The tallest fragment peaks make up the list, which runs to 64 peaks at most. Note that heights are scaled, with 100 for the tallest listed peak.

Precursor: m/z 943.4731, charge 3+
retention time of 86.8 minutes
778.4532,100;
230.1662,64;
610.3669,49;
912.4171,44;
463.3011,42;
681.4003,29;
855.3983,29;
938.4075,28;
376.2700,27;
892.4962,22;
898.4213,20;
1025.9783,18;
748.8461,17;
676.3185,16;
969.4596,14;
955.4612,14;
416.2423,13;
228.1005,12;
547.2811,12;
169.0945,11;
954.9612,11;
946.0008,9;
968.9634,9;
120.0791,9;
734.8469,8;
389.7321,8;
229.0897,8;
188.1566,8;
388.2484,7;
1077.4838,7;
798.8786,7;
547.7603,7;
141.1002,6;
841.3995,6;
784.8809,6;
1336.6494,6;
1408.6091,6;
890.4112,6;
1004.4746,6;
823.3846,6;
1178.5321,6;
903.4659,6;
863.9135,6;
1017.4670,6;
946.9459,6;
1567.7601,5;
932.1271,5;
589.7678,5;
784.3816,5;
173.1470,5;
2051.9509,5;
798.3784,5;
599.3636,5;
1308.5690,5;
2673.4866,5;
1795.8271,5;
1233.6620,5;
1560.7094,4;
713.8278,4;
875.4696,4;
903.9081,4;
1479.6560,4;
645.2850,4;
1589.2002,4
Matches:
- [+229.1629]-WMEFDRTETAVNNLNPAFSK[+229.1629] | almost certain
PTMs: a TMT 6/10/11-plex tag on the N-terminus and a TMT 6/10/11-plex tag on K20
Chemical formula: C121[13C]8H196N30[15N]2O37S
Mass error: -13.9 ppm
Matched intensity: 79%
Taxon: Mus musculus
Precursor neutral mass: 2827.397 Da
Order not shown by the fragments: T7-A10
Peak identities: 120.0791 is imm F; 141.1002 is internal PA-CO; 169.0945 is internal PA; 229.0897 is internal NN; 230.1662 is intact tag; 376.2700 is y1; 388.2484 is a1; 389.7321 is y5^2+; 416.2423 is b1; 463.3011 is y2; 547.2811 is b2; 547.7603 is b6^2+; 589.7678 is b7-NH3^2+; 610.3669 is y3; 676.3185 is b3; 681.4003 is y4; 748.8461 is b10^2+; 778.4532 is y5; 798.3784 is b11^2+; 798.8786 is b11^2+ M+1; 823.3846 is b4; 855.3983 is b12^2+; 875.4696 is y6-NH3; 892.4962 is y6; 903.9081 is b13-NH3^2+; 912.4171 is b13^2+; 938.4075 is b5; 946.0008 is y15^2+; 968.9634 is b14^2+; 969.4596 is b14^2+ M+1; 1017.4670 is b15-NH3^2+; 1025.9783 is b15^2+; 1077.4838 is b6-NH3; 1178.5321 is b7-NH3; 1233.6620 is y9; 1408.6091 is b9-NH3; 1479.6560 is b10-NH3

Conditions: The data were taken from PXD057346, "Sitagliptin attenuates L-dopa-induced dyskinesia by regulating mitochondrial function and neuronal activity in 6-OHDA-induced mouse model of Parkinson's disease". Source species: Mus musculus. Recorded for this sample: run type: fraction series; material: striatum; mixed conditions: vehicle + L-dopa and sitagliptin + L-dopa; fraction: fraction 11. Digestion protease: trypsin. Instrument and fragmentation method: Orbitrap Exploris 240, HCD.